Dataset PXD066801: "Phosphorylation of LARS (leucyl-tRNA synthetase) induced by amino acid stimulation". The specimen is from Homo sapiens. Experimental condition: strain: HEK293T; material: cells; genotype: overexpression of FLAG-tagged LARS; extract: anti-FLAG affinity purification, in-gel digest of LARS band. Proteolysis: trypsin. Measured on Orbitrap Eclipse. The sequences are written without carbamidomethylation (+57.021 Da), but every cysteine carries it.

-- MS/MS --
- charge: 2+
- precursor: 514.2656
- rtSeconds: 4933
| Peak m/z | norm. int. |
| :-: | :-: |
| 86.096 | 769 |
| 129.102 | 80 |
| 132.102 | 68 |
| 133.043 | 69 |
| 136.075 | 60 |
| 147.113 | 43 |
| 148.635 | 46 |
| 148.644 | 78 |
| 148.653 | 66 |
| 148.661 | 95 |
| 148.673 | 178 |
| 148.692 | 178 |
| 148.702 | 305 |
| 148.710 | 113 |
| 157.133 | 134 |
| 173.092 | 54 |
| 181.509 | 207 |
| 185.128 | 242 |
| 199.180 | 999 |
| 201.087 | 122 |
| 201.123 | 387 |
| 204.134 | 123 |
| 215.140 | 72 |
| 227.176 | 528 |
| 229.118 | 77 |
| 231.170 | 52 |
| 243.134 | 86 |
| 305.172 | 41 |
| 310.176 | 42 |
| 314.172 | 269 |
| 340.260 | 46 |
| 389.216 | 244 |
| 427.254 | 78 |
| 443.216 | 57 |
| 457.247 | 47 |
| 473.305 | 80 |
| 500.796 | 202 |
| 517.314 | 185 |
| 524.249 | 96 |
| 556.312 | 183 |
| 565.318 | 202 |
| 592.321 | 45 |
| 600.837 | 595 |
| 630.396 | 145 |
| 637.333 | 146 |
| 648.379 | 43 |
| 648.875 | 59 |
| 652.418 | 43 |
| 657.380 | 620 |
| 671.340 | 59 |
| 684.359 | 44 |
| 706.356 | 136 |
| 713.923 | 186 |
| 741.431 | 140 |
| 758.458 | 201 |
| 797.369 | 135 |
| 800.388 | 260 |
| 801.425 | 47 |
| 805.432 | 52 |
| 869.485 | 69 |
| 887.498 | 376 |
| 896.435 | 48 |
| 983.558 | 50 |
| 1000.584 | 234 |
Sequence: SLHDALCVI
Reliability: unlikely, 20%
Alternatives: SLHDALCVL (unlikely, 20%); SIHDALCVI (unlikely, 20%)
These differ only by I and L, which have the same mass.
Observed mass: 1026.517 Da
What each peak is, taking the likeliest candidate:
imm(L/I) 86.096
y1 132.102
imm(C(cam)) 133.043
b2 201.123
y2 231.170
b5 524.249
b6 637.333
b7 797.369
b8 896.435